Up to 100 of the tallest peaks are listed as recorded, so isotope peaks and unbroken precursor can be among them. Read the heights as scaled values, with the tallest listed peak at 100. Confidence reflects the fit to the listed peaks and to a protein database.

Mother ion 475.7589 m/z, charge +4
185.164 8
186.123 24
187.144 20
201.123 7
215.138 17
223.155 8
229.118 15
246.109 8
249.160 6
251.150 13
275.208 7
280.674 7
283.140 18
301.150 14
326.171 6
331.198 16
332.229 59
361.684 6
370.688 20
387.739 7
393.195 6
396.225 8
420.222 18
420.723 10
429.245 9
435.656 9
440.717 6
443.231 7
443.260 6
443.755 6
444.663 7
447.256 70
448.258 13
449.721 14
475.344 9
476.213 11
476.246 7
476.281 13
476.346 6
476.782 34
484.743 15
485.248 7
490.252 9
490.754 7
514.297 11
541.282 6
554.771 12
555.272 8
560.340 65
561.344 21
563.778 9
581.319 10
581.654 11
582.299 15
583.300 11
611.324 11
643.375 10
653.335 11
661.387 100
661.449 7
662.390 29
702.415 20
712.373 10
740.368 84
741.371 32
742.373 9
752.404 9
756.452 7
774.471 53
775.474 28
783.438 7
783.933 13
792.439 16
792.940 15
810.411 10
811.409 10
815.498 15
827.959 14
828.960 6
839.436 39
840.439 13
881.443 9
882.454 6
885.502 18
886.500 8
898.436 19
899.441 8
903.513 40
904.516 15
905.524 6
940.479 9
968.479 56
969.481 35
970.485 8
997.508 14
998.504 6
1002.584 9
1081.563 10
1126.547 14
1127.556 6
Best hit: SASAQRPAEVELTIDGKK, firm
Error: +0.2 ppm
Matched intensity: 56%
Bond coverage: 11 of 17
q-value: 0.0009
Protein match: NADH-ubiquinone oxidoreductase 78 kDa subunit, mitochondrial (CTHT_0005960, G0RYA1)
Species: Chaetomium thermophilum
Measured neutral mass: 1899.006 Da
Termini: one end was not made by the enzyme
Order not fixed by the main ion series: S1-A2, Q5-E9
Annotated peaks:
- 661.387: y6
- 447.256: y4
- 560.340: y5
- 332.229: y3
- 774.471: y7
- 903.513: y8
- 662.390: y6 iso1
- 775.474: y7 iso1
- 186.123: int GK
- 561.344: y5 iso1
- 187.144: int LT-CO
- 898.436: b9
- 885.502: y8-H2O
- 215.138: int LT
- 331.198: y6++
- 792.439: y14++
- 792.940: y14++ iso1
- 904.516: y8 iso1
- 229.118: int EV
- 301.150: int DGK
- 827.959: y15++
- 997.508: b10
- 1126.547: b11
- 449.721: b9++
- 448.258: y4 iso1
- 783.933: y14-NH3++
- 554.771: b11-H2O++
- 581.654: y16+++ iso1
- 581.319: y16+++
- 643.375: y6-H2O
- 429.245: y4-H2O
- 563.778: b11++
- 490.252: b10-H2O++
- 1002.584: y9
- 899.441: b9 iso1
- 246.109: b3
- 555.272: b11-H2O++ iso1
- 886.500: y8-H2O iso1
- 201.123: int EV-CO
- 490.754: b10-H2O++ iso1
- 387.739: y7++
- 783.438: y14-H2O++
- 280.674: y5++
- 275.208: y2
- 440.717: b9-H2O++
- 1127.556: b11 iso1
- 998.504: b10 iso1
- 905.524: y8 iso2
- 443.260: y8-H2O++

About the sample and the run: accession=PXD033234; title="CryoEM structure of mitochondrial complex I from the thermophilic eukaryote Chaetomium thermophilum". Biological source: Thermochaetoides thermophila. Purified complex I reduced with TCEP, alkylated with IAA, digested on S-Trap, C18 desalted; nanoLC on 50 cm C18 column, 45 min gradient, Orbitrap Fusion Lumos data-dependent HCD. Recorded for this sample: material: purified mitochondrial complex I. Enzymatic digestion was performed using trypsin. Peptides were fragmented with HCD and the spectra were recorded on Orbitrap Fusion Lumos.